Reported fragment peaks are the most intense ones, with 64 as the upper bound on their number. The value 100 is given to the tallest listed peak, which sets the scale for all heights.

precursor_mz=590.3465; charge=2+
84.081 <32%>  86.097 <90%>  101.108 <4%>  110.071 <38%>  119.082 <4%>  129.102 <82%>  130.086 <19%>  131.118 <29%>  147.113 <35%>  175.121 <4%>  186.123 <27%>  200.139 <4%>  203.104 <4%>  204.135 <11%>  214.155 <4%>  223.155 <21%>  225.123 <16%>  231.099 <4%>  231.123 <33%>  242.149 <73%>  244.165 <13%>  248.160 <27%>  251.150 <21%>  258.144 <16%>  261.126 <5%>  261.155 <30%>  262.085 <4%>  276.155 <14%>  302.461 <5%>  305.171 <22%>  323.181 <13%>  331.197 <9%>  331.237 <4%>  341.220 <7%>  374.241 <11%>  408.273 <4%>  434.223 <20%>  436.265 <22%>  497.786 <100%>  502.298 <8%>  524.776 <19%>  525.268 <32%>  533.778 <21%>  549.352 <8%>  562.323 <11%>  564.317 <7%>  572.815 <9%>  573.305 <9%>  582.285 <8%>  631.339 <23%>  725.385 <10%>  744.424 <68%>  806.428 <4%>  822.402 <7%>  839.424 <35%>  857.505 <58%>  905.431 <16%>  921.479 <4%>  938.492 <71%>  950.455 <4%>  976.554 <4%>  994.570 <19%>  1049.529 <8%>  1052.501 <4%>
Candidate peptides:
1. GKHIIEQLGGK, confident
Modifications: none; Formula: C52H90N16O15; Mass error: +1.1 ppm; Explained intensity: 57%; Bonds covered: 9 of 10; From protein: ATPase V1 complex subunit H C-terminal domain-containing protein (100121857, A0A7M7HED7); Taxon: Nasonia vitripennis; Order not shown by the fragments: G1-K2
Peak identities: y1 = 147.113; y2 = 204.135; y3 = 261.155; y4 = 374.241; y5 = 502.298; y6 = 631.339; y7 = 744.424; y8 = 857.505; y9 = 994.570; y9++ = 497.786; b2 = 186.123; b3 = 323.181; b4 = 436.265; b5 = 549.352; b9 = 976.554; y1-H2O = 129.102; y1-NH3 = 130.086; b3-H2O = 305.171; a4 = 408.273; int(HI-CO) = 223.155; int(HI) = 251.150; Imm-K-NH3 = 84.081; Imm-L/I = 86.097; Imm-K = 101.108; Imm-H = 110.071
Likely co-fragmented peptide: IQVNYKGETK/2 at m/z 590.32, with b2 = 242.149; y2 = 248.160; b3 = 341.220; y4 = 434.223; y6 = 725.385; y7 = 839.424; y8 = 938.492

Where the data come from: In terms of species, the sample is from Nasonia vitripennis. enzyme=trypsin. Acquisition instrument: Q Exactive HF.